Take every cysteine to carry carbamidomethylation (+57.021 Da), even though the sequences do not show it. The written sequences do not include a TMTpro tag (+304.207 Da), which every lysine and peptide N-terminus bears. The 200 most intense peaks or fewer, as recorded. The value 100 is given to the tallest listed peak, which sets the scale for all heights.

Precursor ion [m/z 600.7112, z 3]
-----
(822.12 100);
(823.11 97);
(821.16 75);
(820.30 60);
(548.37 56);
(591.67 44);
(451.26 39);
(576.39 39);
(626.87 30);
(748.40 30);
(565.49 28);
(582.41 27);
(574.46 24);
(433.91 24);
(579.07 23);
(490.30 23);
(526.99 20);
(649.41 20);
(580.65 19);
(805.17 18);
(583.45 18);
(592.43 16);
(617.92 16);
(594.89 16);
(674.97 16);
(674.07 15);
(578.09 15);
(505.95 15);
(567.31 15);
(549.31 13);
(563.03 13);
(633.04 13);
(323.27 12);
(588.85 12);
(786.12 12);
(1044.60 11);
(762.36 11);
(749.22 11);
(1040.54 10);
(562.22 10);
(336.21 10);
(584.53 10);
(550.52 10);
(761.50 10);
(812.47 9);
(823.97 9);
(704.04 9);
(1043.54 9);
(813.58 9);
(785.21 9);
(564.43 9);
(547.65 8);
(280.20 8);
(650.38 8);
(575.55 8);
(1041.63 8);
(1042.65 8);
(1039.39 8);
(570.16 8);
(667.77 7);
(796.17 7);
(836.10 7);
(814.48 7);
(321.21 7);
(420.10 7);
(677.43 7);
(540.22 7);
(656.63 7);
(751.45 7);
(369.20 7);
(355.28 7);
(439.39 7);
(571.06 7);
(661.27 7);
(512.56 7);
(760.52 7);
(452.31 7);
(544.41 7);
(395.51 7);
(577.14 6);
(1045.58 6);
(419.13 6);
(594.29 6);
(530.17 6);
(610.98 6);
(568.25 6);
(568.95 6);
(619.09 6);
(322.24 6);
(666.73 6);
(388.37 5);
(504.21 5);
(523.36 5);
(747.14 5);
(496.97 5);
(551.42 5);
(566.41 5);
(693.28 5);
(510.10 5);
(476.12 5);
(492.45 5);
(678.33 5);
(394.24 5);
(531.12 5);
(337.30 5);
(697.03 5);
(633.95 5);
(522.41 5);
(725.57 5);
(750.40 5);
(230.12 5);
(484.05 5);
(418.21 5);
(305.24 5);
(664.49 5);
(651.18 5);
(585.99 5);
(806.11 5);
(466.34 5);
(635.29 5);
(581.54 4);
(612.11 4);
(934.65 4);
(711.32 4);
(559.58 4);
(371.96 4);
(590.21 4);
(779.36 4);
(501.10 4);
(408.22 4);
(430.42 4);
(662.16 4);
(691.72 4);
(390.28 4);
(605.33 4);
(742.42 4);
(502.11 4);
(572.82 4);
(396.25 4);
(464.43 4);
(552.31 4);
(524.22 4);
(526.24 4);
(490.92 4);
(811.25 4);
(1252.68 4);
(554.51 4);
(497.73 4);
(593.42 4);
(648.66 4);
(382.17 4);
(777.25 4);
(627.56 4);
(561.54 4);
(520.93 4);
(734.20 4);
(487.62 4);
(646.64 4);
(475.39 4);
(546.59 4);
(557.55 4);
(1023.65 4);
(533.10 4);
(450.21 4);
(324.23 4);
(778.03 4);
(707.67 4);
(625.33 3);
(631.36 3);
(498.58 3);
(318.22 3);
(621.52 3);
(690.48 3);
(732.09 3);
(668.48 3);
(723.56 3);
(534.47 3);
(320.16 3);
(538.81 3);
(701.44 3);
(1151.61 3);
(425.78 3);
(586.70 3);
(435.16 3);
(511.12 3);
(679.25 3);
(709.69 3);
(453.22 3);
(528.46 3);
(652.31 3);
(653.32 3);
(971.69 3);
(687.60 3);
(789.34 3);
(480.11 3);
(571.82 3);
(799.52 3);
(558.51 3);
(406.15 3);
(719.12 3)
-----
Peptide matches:
* KEWVTPK - 99%
Modified residues: only the fixed ones | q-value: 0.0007 | Protein's organism: Homo sapiens | Precursor neutral mass: 1799.112 Da | Residues the ladder does not order: K1-E2
Explained peaks:
- b2(2+), 433.91
- y1, 451.26
- y1 13C, 452.31
- b3(2+), 526.99
- y2, 548.37
- y2 13C, 549.31
- b4-18(2+), 567.31
- b4(2+), 576.39
- prec-18(3+), 594.89
- b5-18(2+), 617.92
- b5(2+), 626.87
- y3, 649.41
- y3 13C, 650.38
- y4, 748.40
- y4 13C, 749.22
- b4, 1151.61
- b5, 1252.68

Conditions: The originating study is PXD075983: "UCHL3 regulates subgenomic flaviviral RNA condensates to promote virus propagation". Species sampled: Homo sapiens. Enzymatic digestion was performed using trypsin. Spectra from Q Exactive HF, fragmentation method CID. Fragment tolerance: 0.5 m/z.